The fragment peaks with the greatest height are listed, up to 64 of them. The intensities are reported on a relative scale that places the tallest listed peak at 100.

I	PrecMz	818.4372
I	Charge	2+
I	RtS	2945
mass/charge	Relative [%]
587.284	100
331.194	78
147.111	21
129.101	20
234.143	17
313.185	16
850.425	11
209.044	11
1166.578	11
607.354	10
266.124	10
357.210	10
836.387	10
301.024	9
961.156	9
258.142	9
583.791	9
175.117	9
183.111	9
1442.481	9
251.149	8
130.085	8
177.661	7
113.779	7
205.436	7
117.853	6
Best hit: VTVGLHQDLLNDPSK, probability 99%
Mods: none
Elemental formula: C71H118N20O24
Theoretical neutral mass: 1634.8628 Da
Precursor error: -1.8 ppm
Matched intensity: 57%
Cleavages seen: 7 of 14
Species: Nitrospira moscoviensis
Precursor neutral mass: 1634.860 Da
Order taken from the database: V1-G4, Q7-D8, L9-D12
Peak labels: 331.19 [y3] | 147.11 [y1] | 129.10 [y1-H2O] | 234.14 [y2] | 313.19 [y3-H2O] | 850.43 [b8] | 1166.58 [y10] | 607.35 [b6] | 266.12 [internal HQ] | 357.21 [b4] | 258.14 [internal TVG] | 583.79 [y10(2+)] | 183.11 [b2-H2O] | 251.15 [internal LH] | 130.09 [y1-NH3]

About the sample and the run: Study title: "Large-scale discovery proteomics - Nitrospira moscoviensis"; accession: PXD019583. The sample was sourced from Nitrospira moscoviensis. Recorded for this sample: run type: fraction series; strain: M-1; genome: NZ_CP011801.1; material: cells; medium: NOB mineral salts medium with nitrite; setting: membrane bioreactor, steady state; extract: soluble protein fraction, high pH reversed-phase fractionated; fraction: high pH fraction 4. Digestion protease: trypsin. Analysis was carried out on Q Exactive.